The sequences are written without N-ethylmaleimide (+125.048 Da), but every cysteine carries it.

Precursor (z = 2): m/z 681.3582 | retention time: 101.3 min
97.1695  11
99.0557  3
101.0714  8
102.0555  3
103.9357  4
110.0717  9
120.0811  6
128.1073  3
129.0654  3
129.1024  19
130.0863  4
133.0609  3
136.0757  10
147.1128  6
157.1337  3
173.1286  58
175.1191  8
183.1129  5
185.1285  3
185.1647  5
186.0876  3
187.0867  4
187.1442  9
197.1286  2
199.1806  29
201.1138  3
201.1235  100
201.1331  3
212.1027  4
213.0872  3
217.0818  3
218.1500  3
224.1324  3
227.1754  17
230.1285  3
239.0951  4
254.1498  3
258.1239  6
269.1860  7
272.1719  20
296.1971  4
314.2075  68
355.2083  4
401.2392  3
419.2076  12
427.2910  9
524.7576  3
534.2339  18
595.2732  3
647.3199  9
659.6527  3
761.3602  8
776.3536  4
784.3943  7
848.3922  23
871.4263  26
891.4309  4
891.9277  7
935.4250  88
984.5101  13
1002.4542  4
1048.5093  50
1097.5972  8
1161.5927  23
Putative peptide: TVIISSNIDM[Oxidation]PR
Certainty: confident, 99%
PTMs: oxidation on M10 | Molecular formula: C57H100N16O20S | Theoretical neutral mass: 1360.7021 Da | Bonds covered: 10 of 11 | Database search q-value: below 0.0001 | Source protein: Protein cueball (cue, Q95RU0) | Protein positions: 192-203
Fragment ions:
| m/z | ion |
|---|---|
| 173.1286 | a(2) |
| 175.1191 | y(1) |
| 183.1129 | b(2)-H2O |
| 199.1806 | int(II-CO) |
| 201.1235 | b(2) |
| 227.1754 | int(II) |
| 272.1719 | y(2) |
| 296.1971 | b(3)-H2O |
| 314.2075 | b(3) |
| 355.2083 | y(3)-CH4SO |
| 401.2392 | int(IISS) |
| 419.2076 | y(3) |
| 427.2910 | b(4) |
| 524.7576 | y(9)++ |
| 534.2339 | y(4) |
| 647.3199 | y(5) |
| 761.3602 | y(6) |
| 784.3943 | y(7)-CH4SO |
| 848.3922 | y(7) |
| 871.4263 | y(8)-CH4SO |
| 935.4250 | y(8) |
| 984.5101 | y(9)-CH4SO |
| 1048.5093 | y(9) |
| 1097.5972 | y(10)-CH4SO |
| 1161.5927 | y(10) |

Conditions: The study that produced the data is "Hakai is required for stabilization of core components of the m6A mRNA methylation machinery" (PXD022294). The sample derives from Drosophila melanogaster. Conditions of this sample: strain: S2R+; material: cells; genotype: control knockdown (lacZ dsRNA). The peptides result from digestion with trypsin. Instrument used: Q Exactive Plus. Fragmentation used: HCD.